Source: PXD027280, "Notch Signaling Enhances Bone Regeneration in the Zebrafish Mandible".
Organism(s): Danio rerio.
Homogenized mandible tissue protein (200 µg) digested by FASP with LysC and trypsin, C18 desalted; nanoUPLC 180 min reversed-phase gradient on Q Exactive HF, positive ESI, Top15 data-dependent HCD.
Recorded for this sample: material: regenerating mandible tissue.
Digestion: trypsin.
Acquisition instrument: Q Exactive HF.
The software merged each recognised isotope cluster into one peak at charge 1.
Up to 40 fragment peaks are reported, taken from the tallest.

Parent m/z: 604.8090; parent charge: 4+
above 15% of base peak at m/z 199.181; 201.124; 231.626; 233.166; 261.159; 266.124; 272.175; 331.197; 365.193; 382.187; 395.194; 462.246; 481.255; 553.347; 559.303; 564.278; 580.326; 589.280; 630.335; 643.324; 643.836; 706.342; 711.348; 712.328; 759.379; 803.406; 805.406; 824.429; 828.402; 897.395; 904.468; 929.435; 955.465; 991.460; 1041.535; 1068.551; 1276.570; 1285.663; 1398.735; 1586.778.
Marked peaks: 331.197 y3, 706.342 y6, 805.406 y7, 904.468 y8, 1041.535 y9, 1285.663 y11, 1398.735 y12, 266.124 b3, 365.193 b4, 462.246 b5, 231.626 b5²⁺, 559.303 b6, 630.335 b7, 759.379 b8, 382.187 internal PFH, 395.194 internal PPAE, 481.255 internal PFHV, 580.326 internal PFHVV
Top hit: AHGVPPAEC(+57.02)VLPFHVVPYDPSK
Estimated probability: 99%
Share of listed intensity explained: 53% | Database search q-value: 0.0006 | From protein: Chondroitin sulfate proteoglycan 4 isoform X1 (cspg4, A0AC58IX25) | Species: Danio rerio | Order not fixed by the main ion series: A1-G3, C9-V10, P12-F13, P17-D19, P20-K22